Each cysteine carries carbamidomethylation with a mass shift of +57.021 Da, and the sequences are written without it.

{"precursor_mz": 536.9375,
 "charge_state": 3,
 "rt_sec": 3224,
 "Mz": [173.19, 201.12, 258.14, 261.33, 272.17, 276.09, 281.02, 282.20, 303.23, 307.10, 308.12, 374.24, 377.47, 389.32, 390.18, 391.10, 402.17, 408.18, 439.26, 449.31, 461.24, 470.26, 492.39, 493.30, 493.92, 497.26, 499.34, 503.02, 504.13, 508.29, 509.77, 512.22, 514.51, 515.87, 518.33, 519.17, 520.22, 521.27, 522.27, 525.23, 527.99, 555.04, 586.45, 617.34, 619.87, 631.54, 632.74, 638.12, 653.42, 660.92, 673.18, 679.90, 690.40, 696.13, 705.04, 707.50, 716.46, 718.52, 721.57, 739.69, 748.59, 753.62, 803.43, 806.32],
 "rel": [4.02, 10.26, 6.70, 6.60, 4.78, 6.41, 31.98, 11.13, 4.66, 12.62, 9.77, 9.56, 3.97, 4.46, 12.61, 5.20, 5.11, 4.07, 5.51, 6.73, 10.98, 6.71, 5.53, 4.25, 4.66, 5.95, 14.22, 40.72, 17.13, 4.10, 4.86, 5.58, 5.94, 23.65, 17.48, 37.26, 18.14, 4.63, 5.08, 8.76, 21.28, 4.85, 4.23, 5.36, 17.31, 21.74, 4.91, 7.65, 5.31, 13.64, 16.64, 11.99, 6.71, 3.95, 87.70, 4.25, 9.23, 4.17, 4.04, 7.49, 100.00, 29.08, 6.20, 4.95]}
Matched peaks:
303.23 y2
281.02 y4++
690.40 y5
803.43 y6
402.17 y6++
508.29 y8++
631.54 y10++
705.04 y11++
748.59 y12++
201.12 b2
806.32 b7
525.23 b9++
515.87 b9-H2O++
173.19 a2
499.34 y12+++ or y8-H2O++
Match: LSM(ox)DMLVLEEEKR
Certainty: favoured
Competing matches: LSMDM(ox)LVLEEEKR [outside chance]
These differ only in where the modification sits.
Protein: Ankyrin repeat domain-containing protein 2 (Ankrd2, Q9WV06) | Organism: Mus musculus

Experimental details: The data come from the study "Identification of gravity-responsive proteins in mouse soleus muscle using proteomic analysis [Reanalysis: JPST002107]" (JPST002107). The sample is from Mus musculus. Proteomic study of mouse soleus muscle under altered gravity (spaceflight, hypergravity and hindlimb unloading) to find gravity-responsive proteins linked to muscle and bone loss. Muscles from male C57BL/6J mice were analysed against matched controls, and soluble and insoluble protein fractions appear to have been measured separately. Recorded for this sample: strain: C57BL/6J; material: soleus muscle; treatment: hypergravity. Digestion was done with trypsin. The data come from LTQ Orbitrap Elite. Fragment m/z values are accurate only to about 0.5.